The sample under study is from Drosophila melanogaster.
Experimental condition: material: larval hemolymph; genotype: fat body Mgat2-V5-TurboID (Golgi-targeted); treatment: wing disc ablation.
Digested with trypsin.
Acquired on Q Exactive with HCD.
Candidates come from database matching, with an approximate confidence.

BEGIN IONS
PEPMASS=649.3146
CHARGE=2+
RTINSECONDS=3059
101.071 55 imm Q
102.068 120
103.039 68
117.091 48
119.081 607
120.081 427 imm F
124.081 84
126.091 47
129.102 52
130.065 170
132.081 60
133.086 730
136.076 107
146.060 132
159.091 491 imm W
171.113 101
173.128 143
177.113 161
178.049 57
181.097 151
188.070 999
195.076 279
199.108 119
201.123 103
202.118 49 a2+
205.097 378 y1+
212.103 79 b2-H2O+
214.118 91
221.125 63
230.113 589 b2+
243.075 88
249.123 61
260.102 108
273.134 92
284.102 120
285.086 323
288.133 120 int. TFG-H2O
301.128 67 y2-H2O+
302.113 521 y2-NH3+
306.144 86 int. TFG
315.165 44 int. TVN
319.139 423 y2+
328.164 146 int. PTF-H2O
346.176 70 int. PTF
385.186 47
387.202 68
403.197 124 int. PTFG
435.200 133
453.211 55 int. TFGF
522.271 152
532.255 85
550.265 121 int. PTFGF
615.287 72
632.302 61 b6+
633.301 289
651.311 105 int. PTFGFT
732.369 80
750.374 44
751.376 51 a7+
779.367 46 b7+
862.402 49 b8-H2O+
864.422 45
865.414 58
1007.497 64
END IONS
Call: TQPTFGFTVNW, 99%
Chemical formula: C62H84N14O17; Calculated monoisotopic mass: 1296.6139 Da; Precursor error: +0.6 ppm; Matched intensity: 39%; Bonds covered: 5 of 10; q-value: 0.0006; Source protein: Avidin (AVD, P02701); Protein positions: 84-94; Taxon: Gallus gallus; Cleavage: one end was not made by the enzyme; Order not shown by the fragments: T1-Q2, P3-G6, T8-V9